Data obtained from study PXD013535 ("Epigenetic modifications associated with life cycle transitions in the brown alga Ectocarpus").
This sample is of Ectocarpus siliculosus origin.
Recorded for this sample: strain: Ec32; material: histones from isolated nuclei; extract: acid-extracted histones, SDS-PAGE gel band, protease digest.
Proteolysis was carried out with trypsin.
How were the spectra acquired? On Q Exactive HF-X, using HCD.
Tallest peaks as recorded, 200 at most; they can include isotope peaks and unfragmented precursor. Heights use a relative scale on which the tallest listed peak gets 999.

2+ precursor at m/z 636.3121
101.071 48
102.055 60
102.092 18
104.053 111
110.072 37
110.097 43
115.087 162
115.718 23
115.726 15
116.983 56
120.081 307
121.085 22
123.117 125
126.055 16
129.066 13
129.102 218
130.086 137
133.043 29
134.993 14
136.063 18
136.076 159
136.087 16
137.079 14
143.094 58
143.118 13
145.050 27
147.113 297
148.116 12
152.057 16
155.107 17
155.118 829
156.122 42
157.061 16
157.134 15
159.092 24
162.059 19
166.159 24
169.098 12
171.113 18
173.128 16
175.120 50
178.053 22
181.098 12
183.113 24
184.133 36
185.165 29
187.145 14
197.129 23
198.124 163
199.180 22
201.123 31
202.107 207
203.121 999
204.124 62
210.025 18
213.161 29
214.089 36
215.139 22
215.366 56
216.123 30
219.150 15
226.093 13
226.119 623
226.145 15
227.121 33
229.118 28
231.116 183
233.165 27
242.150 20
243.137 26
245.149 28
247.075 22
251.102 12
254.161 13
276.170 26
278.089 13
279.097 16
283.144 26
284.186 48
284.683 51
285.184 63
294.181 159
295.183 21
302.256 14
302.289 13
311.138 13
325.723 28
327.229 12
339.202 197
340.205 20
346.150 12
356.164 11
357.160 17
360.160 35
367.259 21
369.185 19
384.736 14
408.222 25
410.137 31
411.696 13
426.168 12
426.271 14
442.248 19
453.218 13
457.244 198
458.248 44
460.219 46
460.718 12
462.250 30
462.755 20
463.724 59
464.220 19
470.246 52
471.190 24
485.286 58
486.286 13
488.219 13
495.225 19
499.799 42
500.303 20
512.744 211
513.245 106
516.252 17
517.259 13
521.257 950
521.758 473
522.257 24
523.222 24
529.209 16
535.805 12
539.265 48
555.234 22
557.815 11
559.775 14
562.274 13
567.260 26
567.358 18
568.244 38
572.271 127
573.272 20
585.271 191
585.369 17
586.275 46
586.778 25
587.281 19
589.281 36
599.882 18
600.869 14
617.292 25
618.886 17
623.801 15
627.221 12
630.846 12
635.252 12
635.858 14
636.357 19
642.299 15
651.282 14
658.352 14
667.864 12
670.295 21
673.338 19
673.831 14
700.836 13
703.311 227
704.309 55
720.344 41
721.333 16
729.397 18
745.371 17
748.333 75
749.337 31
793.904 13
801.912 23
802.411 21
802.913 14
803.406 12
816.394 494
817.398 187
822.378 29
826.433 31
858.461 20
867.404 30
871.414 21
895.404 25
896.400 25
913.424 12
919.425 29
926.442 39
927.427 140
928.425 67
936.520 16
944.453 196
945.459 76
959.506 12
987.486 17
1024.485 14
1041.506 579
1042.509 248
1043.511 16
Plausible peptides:
#1 VMPQLMDYFK | 0.99
Mods: none
Molecular formula: C59H90N12O15S2
Backbone bonds with an ion: 8 of 9
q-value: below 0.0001
Species: Ectocarpus siliculosus
Measured neutral mass: 1270.610 Da
Peak assignments:
m/z 147.113: y1+
m/z 294.181: y2+
m/z 457.244: y3+
m/z 572.271: y4+
m/z 703.311: y5+
m/z 816.394: y6+
m/z 944.453: y7+
m/z 1041.506: y8+
m/z 521.257: y8++
m/z 231.116: b2+
m/z 129.102: y1-H2O+
m/z 130.086: y1-NH3+
m/z 276.170: y2-H2O+
m/z 926.442: y7-H2O+
m/z 927.427: y7-NH3+
m/z 463.724: y7-H2O++
m/z 1024.485: y8-NH3+
m/z 512.744: y8-NH3++
m/z 203.121: a2+
m/z 198.124: internal-PQ-CO
m/z 226.119: internal-PQ
m/z 242.150: internal-QL
m/z 247.075: internal-MD
m/z 251.102: internal-DY-CO
m/z 279.097: internal-DY
m/z 283.144: internal-YF-CO
m/z 311.138: internal-YF
m/z 339.202: internal-PQL
m/z 357.160: internal-MPQ
m/z 360.160: internal-LMD
m/z 410.137: internal-MDY
m/z 426.168: internal-DYF
m/z 470.246: internal-MPQL
m/z 488.219: internal-QLMD
m/z 523.222: internal-LMDY
m/z 585.271: internal-PQLMD
m/z 748.333: internal-PQLMDY
m/z 101.071: imm Q
m/z 104.053: imm M
m/z 120.081: imm F
m/z 136.076: imm Y
m/z 121.085: imm F isotope
m/z 137.079: imm Y isotope
m/z 148.116: y1+ isotope
m/z 204.124: a2+ isotope
m/z 227.121: internal-PQ isotope
m/z 295.183: y2+ isotope
m/z 340.205: internal-PQL isotope
m/z 458.248: y3+ isotope
m/z 513.245: y8-NH3++ isotope
m/z 521.758: y8++ isotope
m/z 522.257: y8++ 2nd isotope
m/z 573.272: y4+ isotope
m/z 586.275: internal-PQLMD isotope
m/z 587.281: internal-PQLMD 2nd isotope
m/z 704.309: y5+ isotope
m/z 749.337: internal-PQLMDY isotope
m/z 817.398: y6+ isotope
m/z 928.425: y7-NH3+ isotope
m/z 945.459: y7+ isotope
m/z 1042.509: y8+ isotope
m/z 1043.511: y8+ 2nd isotope